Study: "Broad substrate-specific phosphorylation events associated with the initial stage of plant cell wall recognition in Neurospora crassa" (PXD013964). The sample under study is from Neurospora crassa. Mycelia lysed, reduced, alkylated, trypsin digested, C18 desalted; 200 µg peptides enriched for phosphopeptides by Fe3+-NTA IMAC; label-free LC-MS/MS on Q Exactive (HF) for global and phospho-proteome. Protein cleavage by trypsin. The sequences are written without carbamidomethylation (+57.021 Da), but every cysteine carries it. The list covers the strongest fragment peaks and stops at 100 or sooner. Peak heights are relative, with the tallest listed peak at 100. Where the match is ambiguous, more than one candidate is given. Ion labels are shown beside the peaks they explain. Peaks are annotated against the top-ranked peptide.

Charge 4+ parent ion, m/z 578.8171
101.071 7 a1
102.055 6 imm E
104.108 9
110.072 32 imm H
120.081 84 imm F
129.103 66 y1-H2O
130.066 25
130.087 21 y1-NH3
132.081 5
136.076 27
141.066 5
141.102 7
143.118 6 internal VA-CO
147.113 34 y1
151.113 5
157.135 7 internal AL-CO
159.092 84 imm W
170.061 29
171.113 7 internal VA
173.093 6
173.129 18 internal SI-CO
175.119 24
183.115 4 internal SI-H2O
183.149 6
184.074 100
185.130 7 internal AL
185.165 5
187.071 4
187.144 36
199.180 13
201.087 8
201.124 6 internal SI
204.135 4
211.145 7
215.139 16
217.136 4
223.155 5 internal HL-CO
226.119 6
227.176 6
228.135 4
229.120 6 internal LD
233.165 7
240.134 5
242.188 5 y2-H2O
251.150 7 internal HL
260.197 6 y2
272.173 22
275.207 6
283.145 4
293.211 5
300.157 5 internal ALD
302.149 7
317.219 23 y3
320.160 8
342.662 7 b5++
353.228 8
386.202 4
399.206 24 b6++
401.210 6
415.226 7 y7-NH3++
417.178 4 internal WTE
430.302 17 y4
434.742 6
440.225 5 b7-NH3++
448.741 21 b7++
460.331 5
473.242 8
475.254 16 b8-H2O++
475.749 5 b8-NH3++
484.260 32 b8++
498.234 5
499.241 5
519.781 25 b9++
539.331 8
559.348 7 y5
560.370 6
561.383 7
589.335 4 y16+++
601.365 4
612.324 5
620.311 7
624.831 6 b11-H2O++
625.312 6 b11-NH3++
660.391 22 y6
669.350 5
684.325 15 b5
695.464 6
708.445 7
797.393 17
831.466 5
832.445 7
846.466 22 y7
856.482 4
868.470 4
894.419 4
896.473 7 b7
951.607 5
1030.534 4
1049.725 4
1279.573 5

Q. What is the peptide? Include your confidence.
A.
- QFRDHLVAALDSIWTELGIK - very high